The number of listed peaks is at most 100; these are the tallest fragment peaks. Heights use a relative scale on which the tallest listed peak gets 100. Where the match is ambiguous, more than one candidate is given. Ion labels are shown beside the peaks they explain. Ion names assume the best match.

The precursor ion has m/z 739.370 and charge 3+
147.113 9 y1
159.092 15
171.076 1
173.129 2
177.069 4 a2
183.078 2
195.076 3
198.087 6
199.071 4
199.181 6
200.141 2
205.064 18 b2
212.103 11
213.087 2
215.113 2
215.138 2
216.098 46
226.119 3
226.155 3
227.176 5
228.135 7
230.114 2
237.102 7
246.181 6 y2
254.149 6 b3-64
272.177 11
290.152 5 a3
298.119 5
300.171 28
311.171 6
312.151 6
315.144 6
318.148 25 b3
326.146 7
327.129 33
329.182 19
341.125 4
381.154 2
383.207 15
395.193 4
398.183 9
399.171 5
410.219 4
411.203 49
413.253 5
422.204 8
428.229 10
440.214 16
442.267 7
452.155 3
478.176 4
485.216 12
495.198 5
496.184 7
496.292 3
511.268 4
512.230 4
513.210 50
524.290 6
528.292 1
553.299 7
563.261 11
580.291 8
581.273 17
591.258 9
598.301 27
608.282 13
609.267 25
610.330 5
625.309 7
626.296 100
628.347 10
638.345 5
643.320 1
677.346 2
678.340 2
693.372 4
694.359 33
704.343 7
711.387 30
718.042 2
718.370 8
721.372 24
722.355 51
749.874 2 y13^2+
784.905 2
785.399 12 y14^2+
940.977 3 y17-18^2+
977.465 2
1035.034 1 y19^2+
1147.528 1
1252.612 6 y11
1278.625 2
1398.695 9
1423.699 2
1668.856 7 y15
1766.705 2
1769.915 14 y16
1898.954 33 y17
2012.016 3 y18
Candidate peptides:
* M(+15.99)GIETVAVFSDADRN(+0.98)SLFVK (0.55)

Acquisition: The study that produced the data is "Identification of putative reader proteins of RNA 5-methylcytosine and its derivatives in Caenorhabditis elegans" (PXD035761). Sample species: Caenorhabditis elegans. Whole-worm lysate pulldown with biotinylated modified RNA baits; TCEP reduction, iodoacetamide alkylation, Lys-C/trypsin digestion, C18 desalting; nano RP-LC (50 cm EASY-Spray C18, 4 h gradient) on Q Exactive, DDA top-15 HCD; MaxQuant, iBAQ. Experimental condition: material: whole worm lysate, RNA bait pulldown; time: gravid adult; medium: NGM plates with E. coli HB101. Proteins were proteolysed with trypsin. MS used: Q Exactive. Peaks come from MaxQuant's processed lists, in which most multiply charged fragments are given as 1+.